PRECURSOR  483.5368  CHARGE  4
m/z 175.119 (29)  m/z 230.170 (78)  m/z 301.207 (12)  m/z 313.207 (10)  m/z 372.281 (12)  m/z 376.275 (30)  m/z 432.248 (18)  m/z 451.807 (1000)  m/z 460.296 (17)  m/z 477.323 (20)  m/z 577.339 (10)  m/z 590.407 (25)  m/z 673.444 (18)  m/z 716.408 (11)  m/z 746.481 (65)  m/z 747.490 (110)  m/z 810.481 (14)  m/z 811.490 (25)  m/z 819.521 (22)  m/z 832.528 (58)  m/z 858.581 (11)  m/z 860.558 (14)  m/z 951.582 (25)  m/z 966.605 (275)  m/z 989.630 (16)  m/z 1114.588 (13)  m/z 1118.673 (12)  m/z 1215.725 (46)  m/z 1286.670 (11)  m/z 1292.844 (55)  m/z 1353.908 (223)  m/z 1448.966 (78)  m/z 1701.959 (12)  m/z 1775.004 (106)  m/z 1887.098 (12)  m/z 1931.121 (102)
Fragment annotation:
ion	m/z
y1 +R	175.119
y7	989.630
y8 +E	1118.673
y9 +P	1215.725
b1 +(tmt)-A	301.207
b2 +M	432.248
b4 +QR	716.408
b8	1114.588
b10 +AT	1286.670
p	1931.121
whole tag	230.170
Rank 1: (tmt)-AMQRPETAATLK(tmt)R
Confidence: 90%
Mods: a TMT 6/10/11-plex tag on the N-terminus and a TMT 6/10/11-plex tag on K12
Monoisotopic mass: 1930.1188 Da
Precursor mass error: -0.4 ppm
Bonds covered: 8 of 12
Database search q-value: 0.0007
Residues whose order the peaks leave open: Q3-R4, T7-A8, A9-T10, L11-K12

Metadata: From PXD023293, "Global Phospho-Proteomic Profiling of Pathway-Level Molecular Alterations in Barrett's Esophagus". Sample species: Homo sapiens. Sample conditions: material: esophageal biopsy; multiplexed: Barrett's esophagus, paired adjacent normal and non-Barrett's control biopsies. Protease: trypsin. Instrument of acquisition: Q Exactive HF-X. These are deconvoluted peaks, so an ion of higher charge, the precursor included, can appear at its 1+ m/z.